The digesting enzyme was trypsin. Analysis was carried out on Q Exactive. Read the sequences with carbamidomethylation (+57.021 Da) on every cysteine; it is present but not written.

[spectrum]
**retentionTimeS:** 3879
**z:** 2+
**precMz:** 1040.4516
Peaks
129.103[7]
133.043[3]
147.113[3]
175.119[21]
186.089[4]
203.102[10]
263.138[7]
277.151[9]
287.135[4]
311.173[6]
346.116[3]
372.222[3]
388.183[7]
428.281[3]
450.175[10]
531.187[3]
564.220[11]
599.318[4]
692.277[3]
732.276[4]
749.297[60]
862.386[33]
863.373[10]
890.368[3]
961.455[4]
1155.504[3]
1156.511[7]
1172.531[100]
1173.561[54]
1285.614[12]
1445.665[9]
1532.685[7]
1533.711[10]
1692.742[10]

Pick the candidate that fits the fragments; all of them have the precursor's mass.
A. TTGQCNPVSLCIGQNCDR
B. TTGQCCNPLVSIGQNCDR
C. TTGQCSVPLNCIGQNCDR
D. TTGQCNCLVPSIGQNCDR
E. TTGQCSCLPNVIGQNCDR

Answer: E
b and y ions matched in the spectrum: 10 for A, 10 for B, 11 for C, 10 for D and 14 for E.

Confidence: near certain
Identified fragments:
1172.531 → y10
749.297 → y6
862.386 → y7
175.119 → y1
1285.614 → y11
564.220 → y4
203.102 → b2
1692.742 → y14
450.175 → y3
1445.665 → y12
1532.685 → y13
388.183 → b4
311.173 → internal PNV
961.455 → y8
287.135 → internal TGQ
732.276 → y6-NH3
186.089 → internal GQ
531.187 → b5-NH3
1155.504 → y10-NH3
692.277 → y5
133.043 → Imm-C(cam)
346.116 → internal GQC